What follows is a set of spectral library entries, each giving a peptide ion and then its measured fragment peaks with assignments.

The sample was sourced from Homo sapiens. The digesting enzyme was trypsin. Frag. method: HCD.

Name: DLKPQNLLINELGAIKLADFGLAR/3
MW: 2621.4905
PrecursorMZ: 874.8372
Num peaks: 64
120.081 11 F immonium
129.102 100
130.065 6
136.076 13
147.113 6
159.092 6
175.119 12 y1
183.113 6
185.165 3
199.180 3
201.124 15 a2
223.108 8
226.082 5
226.118 16 internal PQ
228.134 6 internal NL
229.119 6 b2
242.186 6 internal LK
339.203 6 b3-H2O
340.162 16 internal PQN
341.217 3 internal NLL
357.177 3 internal INE
416.262 3 y4
425.249 8
453.246 15 internal PQNL
495.790 3 y9(2+)
549.308 11
563.330 78 y5
566.331 13 b10-H2O(2+)
662.385 7
672.909 3 y13(2+)
673.408 3 y13(2+)+i
678.354 14 y6
679.412 6 internal PQNLLI
694.418 3
737.925 5
749.394 29 y7
756.107 3 y21(3+)
756.439 7 y21(3+)+i
794.439 8 y15(2+)
797.495 3
798.797 7 y22(3+)
799.131 12 y22(3+)+i
809.454 3 b7
836.827 3
851.487 7
862.479 48 y8
907.521 7 y17(2+)
922.509 6
939.551 3
990.578 34 y9
1021.094 8 y19(2+)
1021.592 11 b19-H2O(2+)
1051.551 3
1103.668 12 y10
1104.656 9
1126.144 5
1133.654 35 y21(2+)
1174.697 9 y11
1231.711 26 y12
1344.809 11 y13
1587.878 14 y15
1700.984 7 y16
1701.966 8
1703.975 6
Match probability: 0.99

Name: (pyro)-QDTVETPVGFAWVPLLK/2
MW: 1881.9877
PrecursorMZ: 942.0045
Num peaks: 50
147.113 3 y1
166.324 2
169.134 5 internal PV-CO
173.128 3 internal TV-CO
197.129 3 internal PV
199.106 2 internal TP
201.123 2 internal TV
211.144 5 internal PL
213.087 6 internal ET-H2O
229.118 12 internal VE
231.098 5 internal ET
260.197 10 y2
268.982 2
310.104 3 b3-H2O
324.228 6 internal PLL
328.113 10 b3
330.166 6 internal TVE
374.228 3
381.176 26
382.175 3
399.188 43 a4
401.218 3 internal PVGF
409.172 16 b4-H2O
427.182 40 b4
470.334 100 y4
472.253 9 internal PVGFA
556.225 12 b5
561.281 5
569.402 15 y5
613.869 5 y11(2+)
614.357 3
630.344 3
639.261 12 b6-H2O
657.270 29 b6
658.339 3 internal PVGFAW
664.894 3
725.892 3
729.408 4
755.482 12 y6
757.398 19
826.517 14 y7
901.990 3
929.067 4
1014.048 4
1030.616 23 y9
1160.460 3
1226.731 53 y11
1327.777 12 y12
1329.780 4
1470.499 4
Match probability: 0.99